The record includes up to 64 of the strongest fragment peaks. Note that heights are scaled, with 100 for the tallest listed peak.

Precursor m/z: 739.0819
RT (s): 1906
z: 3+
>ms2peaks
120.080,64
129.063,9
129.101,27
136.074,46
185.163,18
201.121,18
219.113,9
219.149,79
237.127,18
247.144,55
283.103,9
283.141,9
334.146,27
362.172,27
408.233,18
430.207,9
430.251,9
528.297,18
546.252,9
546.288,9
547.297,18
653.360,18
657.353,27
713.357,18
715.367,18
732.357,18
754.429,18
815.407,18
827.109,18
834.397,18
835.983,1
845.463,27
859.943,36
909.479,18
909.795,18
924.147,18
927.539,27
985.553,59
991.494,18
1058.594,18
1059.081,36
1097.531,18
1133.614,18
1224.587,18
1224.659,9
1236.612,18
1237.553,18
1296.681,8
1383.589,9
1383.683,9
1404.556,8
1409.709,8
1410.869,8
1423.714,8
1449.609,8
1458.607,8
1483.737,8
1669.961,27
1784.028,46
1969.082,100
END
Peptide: VFDALNDLEQLKVGIDAVKK (0.60)
Measured neutral mass: 2214.224 Da
Assigned peaks: y15 at 1669.96 | y17^2 at 927.54 | y18 at 1969.08 | y19^2 at 1058.59 | b2 at 247.14 | b3 at 362.17 | b5 at 546.29 | y1-H2O at 129.10 | a2 at 219.15 | imm F at 120.08

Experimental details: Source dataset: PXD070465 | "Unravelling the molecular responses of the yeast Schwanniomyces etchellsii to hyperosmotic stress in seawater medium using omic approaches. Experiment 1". Sample conditions: organism: Schwanniomyces etchellsii; strain: CECT 11406; material: yeast cells. Cleavage enzyme: trypsin. Data were collected on TripleTOF 6600+.